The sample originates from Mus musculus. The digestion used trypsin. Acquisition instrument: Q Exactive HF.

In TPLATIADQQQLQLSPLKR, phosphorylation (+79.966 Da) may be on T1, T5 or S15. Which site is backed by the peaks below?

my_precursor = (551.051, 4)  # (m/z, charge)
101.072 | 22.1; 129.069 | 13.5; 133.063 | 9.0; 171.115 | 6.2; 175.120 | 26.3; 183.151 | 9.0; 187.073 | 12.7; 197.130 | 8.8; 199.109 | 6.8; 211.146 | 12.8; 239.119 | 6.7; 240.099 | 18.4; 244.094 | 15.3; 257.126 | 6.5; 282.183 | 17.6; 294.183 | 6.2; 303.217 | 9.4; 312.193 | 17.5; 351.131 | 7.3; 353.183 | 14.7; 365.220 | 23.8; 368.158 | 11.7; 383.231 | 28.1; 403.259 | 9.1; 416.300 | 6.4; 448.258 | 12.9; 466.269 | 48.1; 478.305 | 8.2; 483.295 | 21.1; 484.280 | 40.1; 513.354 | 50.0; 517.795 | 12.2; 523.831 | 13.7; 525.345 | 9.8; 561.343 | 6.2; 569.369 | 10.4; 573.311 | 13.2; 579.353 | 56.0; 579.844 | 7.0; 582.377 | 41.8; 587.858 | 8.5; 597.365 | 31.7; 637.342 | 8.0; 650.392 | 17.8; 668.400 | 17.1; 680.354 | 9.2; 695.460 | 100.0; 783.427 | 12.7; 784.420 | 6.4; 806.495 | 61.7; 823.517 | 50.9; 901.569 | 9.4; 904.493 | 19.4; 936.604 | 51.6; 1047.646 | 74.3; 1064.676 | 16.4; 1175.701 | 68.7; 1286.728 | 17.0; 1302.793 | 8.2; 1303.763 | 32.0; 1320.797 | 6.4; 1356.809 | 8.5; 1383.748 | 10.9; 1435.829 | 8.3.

TPLATIADQQQLQLS[+79.9663]PLKR, modified at S15. With the modification on S15 there is a fit to b5 at 484.280, y14(3+) at 573.311 and b7 at 668.400; with it on T5 there is not. The evidence from b3 at 312.193, b4 at 383.231 and b5 at 484.280 fits S15 and not T1.

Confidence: secure
Peak identities:
101.07  imm. Q
171.12  a2
175.12  y1
183.15  int PL-CO
187.07  int AD
199.11  b2
211.15  int PL
244.09  int DQ
257.13  int QQ
282.18  int PLA
294.18  b3-H2O
303.22  y2
312.19  b3
365.22  b4-H2O
383.23  b4
416.30  y3
466.27  b5-H2O
483.30  int QLQL
484.28  b5
513.35  y4
517.80  y8(2+)
569.37  a6
573.31  y14(3+)
579.35  b6-H2O
582.38  y5-H3PO4
597.37  b6
637.34  y10-NH3(2+)
650.39  b7-H2O
668.40  b7
680.35  y5
695.46  y6-H3PO4
783.43  b8
823.52  y7-H3PO4
936.60  y8-H3PO4